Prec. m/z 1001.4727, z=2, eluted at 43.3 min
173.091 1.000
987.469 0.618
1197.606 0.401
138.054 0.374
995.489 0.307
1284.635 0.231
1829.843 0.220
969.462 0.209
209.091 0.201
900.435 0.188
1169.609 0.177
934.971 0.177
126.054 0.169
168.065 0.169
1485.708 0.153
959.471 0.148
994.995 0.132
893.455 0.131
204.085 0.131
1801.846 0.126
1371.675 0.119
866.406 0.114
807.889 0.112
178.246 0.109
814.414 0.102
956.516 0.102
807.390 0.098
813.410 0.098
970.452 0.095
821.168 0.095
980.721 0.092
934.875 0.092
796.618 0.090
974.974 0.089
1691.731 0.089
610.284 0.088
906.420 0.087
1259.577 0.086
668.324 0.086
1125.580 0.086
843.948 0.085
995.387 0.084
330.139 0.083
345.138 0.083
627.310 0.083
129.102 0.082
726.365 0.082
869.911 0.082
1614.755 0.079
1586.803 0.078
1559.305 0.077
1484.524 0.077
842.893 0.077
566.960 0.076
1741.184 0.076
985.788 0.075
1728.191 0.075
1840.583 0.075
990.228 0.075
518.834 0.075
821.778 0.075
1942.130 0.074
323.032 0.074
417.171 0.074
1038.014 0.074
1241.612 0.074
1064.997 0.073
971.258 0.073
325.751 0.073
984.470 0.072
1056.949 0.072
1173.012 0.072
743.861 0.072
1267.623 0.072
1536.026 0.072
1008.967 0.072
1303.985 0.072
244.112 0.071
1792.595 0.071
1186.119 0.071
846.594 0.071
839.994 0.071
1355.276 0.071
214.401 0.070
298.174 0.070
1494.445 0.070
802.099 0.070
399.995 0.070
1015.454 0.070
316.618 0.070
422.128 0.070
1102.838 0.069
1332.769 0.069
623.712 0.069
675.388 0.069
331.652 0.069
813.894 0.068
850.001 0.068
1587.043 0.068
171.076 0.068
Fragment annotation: 173.091 y2 +PG; 1015.454 y10; 726.365 b6; 813.410 b7 +S; 900.435 b8 +S; 987.469 b9 +S; 1197.606 b11 +PL; 1284.635 b12 +S; 1371.675 b13 +S; 1485.708 b14 +N; 807.390 b15(2+) +Q; 1829.843 b17 +SE; 969.462 b9-H2O; 970.452 b9-NH3; 1267.623 b12-NH3; 906.420 b17-H2O(2+); 959.471 a9; 1169.609 a11; 1801.846 a17; 298.174 int SPL; 330.139 int SNQ; 345.138 int QSE; 417.171 int SSNQ; 627.310 int PLSSNQ; 807.889 b15(2+) isotope; 814.414 b7 isotope
Candidate sequences:
  TPIERESSSPLSSNQSEPG - 0.99
Modified residues: none; Formula: C81H132N24O35; Calculated monoisotopic mass: 2000.9287 Da; Precursor error: +1.1 ppm; Share of listed intensity explained: 41%; Bonds covered: 10 of 18; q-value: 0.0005; From protein: Interferon gamma receptor 1 (IFNGR1, P15260); Organism: Homo sapiens; Observed mass: 2000.931 Da; Order not shown by the fragments: T1-E6, P10-L11, S16-E17, P18-G19

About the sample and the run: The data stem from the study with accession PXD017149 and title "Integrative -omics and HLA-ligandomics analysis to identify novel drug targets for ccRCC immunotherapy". Origin (species): Homo sapiens. Experimental condition: material: tumor tissue; clinical group: clear cell renal cell carcinoma; extract: HLA class II peptides (Tü39 and L243 immunoprecipitation). The peptides were not produced by a protease digestion step. Acquisition details: instrument LTQ Orbitrap, fragmentation HCD.